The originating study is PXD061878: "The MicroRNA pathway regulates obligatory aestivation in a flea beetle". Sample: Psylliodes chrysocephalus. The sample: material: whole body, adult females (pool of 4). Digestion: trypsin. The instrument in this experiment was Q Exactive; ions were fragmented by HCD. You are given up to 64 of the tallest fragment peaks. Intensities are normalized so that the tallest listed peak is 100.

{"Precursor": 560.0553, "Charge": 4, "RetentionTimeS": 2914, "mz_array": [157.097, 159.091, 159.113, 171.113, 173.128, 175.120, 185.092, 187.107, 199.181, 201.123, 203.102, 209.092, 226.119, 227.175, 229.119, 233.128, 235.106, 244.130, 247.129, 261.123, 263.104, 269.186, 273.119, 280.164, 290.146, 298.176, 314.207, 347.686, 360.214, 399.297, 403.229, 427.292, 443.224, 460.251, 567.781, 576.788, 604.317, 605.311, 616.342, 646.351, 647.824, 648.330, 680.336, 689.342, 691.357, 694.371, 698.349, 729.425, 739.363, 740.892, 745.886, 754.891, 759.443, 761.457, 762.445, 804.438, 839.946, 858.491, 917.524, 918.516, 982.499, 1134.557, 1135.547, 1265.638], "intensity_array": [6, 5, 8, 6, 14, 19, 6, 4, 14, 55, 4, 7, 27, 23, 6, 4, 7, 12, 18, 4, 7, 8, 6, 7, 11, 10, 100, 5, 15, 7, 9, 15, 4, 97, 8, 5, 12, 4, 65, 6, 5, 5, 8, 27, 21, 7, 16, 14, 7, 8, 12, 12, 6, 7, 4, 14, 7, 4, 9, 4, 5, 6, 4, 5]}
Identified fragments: y1 at 175.12, y2 at 290.15, y3 at 403.23, y4 at 460.25, y5^2 at 280.16, y6 at 616.34, y7 at 729.43, b2 at 244.13, b8 at 982.50, b11^2 at 647.82, b12^2 at 698.35, b13^2 at 754.89, b15^2 at 839.95, y2-17 at 273.12, y4-17 at 443.22, b2-18 at 226.12, b12-18^2 at 689.34, b13-18^2 at 745.89, int GV at 157.10, int LG at 171.11, int IL-28 at 199.18, int VE-28 at 201.12, int IL at 227.18, int VE at 229.12, int PY-28 at 233.13, int PY at 261.12, b11^2 13C at 648.33
Peptide matches:
- DKPYVEIHPQSTILGVGIDR (prob. 0.99)
Theoretical neutral mass: 2236.1852 Da
Mass error: +3.1 ppm
Matched intensity: 55%
Cleavages seen: 11 of 19
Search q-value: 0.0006
Protein match: Hypoxia up-regulated protein 1 (PSYICH_LOCUS4985, A0A9P0CK86)
Neutral mass: 2236.192 Da
Order not fixed by the main ion series: D1-K2, P3-H8, P9-S11